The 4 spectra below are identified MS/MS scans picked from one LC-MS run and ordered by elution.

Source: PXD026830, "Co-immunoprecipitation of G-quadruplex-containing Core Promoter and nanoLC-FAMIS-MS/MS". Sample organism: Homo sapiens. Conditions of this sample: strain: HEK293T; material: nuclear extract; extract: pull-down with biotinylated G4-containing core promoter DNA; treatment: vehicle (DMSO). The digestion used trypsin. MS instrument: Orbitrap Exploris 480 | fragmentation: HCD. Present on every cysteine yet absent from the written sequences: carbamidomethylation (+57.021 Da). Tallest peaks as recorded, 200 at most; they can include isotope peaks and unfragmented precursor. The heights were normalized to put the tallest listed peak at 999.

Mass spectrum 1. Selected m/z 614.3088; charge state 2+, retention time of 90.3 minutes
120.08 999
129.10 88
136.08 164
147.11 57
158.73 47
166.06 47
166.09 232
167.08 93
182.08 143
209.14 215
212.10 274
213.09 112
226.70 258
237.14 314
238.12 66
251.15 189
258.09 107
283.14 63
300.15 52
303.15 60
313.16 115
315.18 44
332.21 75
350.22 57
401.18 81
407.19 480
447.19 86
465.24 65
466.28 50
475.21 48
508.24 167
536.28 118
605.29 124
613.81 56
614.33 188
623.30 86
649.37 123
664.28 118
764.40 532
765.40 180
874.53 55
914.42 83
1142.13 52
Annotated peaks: 182.08: y1 +Y; 237.14: b2 +HV; 350.22: b3 +L; 465.24: b4 +D; 536.28: b5 +A; 649.37: b6 +L; 764.40: b7 +D; 447.19: y4-NH3; 332.21: b3-H2O; 209.14: a2; 605.29: p-H2O^2; 283.14: PNA internal; 300.15: LDA internal; 136.08: imm. Y; 765.40: b7 M+1
Suggested sequence: HVLDALDPNAY
How sure: fairly confident, 90%
Close rivals: -

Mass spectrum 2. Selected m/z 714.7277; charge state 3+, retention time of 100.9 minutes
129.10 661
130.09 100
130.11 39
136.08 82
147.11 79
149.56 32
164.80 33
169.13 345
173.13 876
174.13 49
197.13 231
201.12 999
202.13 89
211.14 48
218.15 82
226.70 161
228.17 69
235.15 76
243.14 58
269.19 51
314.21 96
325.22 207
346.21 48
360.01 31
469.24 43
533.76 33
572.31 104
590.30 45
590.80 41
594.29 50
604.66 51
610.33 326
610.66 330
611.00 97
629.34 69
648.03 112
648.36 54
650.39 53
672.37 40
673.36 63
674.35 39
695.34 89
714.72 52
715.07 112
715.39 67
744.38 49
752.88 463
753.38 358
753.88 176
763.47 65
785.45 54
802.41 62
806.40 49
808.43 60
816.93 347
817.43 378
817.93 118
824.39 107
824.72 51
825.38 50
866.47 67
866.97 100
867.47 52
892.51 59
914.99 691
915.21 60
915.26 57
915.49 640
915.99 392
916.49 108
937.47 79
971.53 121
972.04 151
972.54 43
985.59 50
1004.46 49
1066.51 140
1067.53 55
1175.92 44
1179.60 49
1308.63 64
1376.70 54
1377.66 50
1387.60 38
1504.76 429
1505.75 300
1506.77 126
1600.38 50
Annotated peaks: 147.11: y1 +K; 218.15: y2 +A; 346.21: y3 +Q; 572.31: y5 +PE; 673.36: y6 +T; 824.39: y7 +E[Cation:Na]; 937.47: y8 +I; 469.24: y8^2; 1066.51: y9 +E; 533.76: y9^2; 1179.60: y10 +I; 590.30: y10^2; 1308.63: y11 +E; 1504.76: y13 +PV; 752.88: y13^2; 816.93: y14^2 +K; 866.47: y15^2 +V; 914.99: y16^2 +P; 610.33: y16^3; 971.53: y17^2 +L; 648.03: y17^3; 201.12: b2 +SL; 314.21: b3 +L; 129.10: y1-H2O; 130.09: y1-NH3; 695.34: y12-H2O^2; 744.38: y13-NH3^2; 808.43: y14-NH3^2; 173.13: a2; 169.13: PV-CO internal; 197.13: PV internal; 211.14: LP internal; 228.17: VK internal; 243.14: EI internal; 325.22: PVK internal; 650.39: PVKPVE internal; 130.11: y1-H2O M+1; 174.13: a2 M+1; 202.13: b2 M+1; 590.80: y10^2 M+1; 610.66: y16^3 M+1; 611.00: y16^3 M+2; 648.36: y17^3 M+1; 753.38: y13^2 M+1; 753.88: y13^2 M+2; 817.43: y14^2 M+1; 817.93: y14^2 M+2; 825.38: y7 M+1; 866.97: y15^2 M+1; 867.47: y15^2 M+2; 915.49: y16^2 M+1; 915.99: y16^2 M+2; 916.49: y16^2 M+3; 972.04: y17^2 M+1; 972.54: y17^2 M+2
Suggested sequence: SLLPVKPVEIEIETPEQAK plus a sodium ion in place of a proton (+21.982 Da), site not determined
How sure: fairly confident, 90%
Close rivals: -

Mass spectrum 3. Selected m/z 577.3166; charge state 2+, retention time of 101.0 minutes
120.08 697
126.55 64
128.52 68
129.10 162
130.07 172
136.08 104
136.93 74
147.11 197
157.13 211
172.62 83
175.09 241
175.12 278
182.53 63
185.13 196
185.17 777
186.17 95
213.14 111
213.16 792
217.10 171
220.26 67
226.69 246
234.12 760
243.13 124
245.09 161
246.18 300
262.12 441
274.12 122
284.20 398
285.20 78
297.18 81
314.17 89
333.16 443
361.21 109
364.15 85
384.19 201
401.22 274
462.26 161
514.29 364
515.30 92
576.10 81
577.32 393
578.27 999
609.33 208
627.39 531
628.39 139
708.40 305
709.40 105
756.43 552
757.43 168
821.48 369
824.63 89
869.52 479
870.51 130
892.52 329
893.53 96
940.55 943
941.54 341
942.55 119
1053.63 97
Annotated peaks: 147.11: y1 +K; 246.18: y2 +V; 361.21: y3 +D; 462.26: y4 +T; 609.33: y5 +F; 708.40: y6 +V; 821.48: y7 +I; 892.52: y8 +A; 262.12: b2 +NF; 333.16: b3 +A; 129.10: y1-H2O; 245.09: b2-NH3; 234.12: a2; 577.32: p^2; 284.20: AIV internal; 364.15: FTD internal; 120.08: imm. F; 285.20: AIV internal M+1; 709.40: y6 M+1
Suggested sequence: NFAIVFTDVK
How sure: confident, 99%
Close rivals: -

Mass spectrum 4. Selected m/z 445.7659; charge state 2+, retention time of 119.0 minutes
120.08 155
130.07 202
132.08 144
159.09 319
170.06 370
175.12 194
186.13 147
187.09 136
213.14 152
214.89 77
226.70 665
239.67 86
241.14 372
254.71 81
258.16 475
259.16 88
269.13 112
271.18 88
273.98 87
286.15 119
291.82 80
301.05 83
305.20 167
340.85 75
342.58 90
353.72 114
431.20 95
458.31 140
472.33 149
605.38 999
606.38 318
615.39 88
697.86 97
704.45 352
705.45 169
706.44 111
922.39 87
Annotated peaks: 175.12: y1 +R; 605.38: y5; 704.45: y6 +V; 286.15: b2 +WV; 258.16: a2; 120.08: imm. F; 159.09: imm. W; 259.16: a2 M+1; 606.38: y5 M+1; 705.45: y6 M+1
Suggested sequence: WVLGLFR
How sure: fairly confident, 90%
Close rivals: -